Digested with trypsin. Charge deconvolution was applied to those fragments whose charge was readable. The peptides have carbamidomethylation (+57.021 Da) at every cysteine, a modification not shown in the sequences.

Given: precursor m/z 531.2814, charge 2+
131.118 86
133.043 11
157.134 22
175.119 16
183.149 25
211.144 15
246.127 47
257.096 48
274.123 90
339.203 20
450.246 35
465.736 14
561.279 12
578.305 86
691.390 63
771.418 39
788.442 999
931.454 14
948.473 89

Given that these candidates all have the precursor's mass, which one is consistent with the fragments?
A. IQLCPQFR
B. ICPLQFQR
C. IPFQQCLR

Option B. Matched b and y ions by option: 3 for A, 7 for B and 3 for C.

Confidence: 99%
Peak assignments: 788.442 = y6, 274.123 = b2, 948.473 = y7, 578.305 = y4, 691.390 = y5, 246.127 = a2, 771.418 = y6-NH3, 450.246 = y3, 183.149 = internal PL-CO, 339.203 = internal PLQ, 175.119 = y1, 211.144 = internal PL, 931.454 = y7-NH3, 561.279 = y4-NH3, 133.043 = C(cam) immonium